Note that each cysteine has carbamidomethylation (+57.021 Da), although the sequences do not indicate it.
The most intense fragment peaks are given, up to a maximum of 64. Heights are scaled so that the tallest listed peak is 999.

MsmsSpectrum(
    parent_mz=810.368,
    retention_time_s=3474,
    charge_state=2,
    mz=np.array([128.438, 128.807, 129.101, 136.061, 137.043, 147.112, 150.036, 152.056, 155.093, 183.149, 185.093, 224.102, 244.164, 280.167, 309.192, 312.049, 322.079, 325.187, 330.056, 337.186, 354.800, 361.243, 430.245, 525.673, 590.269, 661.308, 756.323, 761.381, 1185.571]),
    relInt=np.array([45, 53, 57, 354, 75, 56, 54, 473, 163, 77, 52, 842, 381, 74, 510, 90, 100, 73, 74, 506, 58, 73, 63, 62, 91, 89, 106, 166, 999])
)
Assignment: PGS(+79.97)LPLNAEACWPK
Confidence: confident
Molecular formula: C69H107N18O23PS
Calculated mass: 1618.7215 Da
Explained intensity: 59%
Cleavages seen: 7 of 13
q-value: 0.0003
Protein: Hydroxymethylglutaryl-CoA synthase, cytoplasmic (HMGCS1, Q01581)
Position in protein: 2-15
Protein's organism: Homo sapiens
Observed mass: 1618.721 Da
Order taken from the database: P1-S3, P5-E9
Fragment assignments: 129.101 is y_1-H2O, 147.112 is y_1, 224.102 is b_3-H3PO4, 244.164 is y_2, 322.079 is b_3, 325.187 is int(PLN), 337.186 is b_4-H3PO4, 430.245 is y_3, 590.269 is y_4, 661.308 is y_5, 761.381 is parent-H3PO4²⁺, 1185.571 is y_10

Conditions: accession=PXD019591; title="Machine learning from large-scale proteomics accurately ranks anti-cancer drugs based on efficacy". In terms of species, the sample is from Homo sapiens. Experimental condition: material: cancer cell line. The protease used was trypsin. Acquisition was done on Q Exactive Plus.